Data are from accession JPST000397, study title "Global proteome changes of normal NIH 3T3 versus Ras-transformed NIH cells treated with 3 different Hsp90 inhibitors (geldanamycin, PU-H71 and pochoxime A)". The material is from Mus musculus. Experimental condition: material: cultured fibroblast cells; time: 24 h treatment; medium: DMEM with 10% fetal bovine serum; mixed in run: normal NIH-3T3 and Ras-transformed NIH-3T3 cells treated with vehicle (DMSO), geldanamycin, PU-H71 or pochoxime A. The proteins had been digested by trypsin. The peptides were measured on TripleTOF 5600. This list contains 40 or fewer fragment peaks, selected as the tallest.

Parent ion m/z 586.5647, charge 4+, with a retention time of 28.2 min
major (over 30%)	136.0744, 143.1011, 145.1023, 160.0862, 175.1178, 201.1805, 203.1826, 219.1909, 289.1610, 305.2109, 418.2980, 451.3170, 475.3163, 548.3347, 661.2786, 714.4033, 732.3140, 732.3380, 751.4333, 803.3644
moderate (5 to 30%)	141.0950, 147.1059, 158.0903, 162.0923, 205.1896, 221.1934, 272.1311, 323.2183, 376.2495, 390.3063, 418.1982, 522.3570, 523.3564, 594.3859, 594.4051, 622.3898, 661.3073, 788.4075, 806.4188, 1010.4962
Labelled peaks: 158.0903 is y1-NH3 | 175.1178 is y1 | 272.1311 is y2-NH3 | 289.1610 is y2 | 305.2109 is intact tag | 390.3063 is a1 | 418.1982 is y3 | 418.2980 is b1 | 475.3163 is b2 | 548.3347 is int. K[iTRAQ8plex]D | 594.3859 is a3 | 622.3898 is b3 | 661.2786 is y5 | 714.4033 is b7 2+ | 732.3380 is y6 | 751.4333 is b4 | 788.4075 is y11-NH3 2+ | 803.3644 is y7 | 806.4188 is int. EEK[iTRAQ8plex]D
Shortlist:
- [iTRAQ8plex]-IGFEEK[iTRAQ8plex]DIAANEENR | almost certain
Elemental formula: C87[13C]14H163N27[15N]2O34 | Mass error: -1.3 ppm | Share of listed intensity explained: 49% | Cleavages seen: 11 of 14 | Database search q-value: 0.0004 | Organism: Mus musculus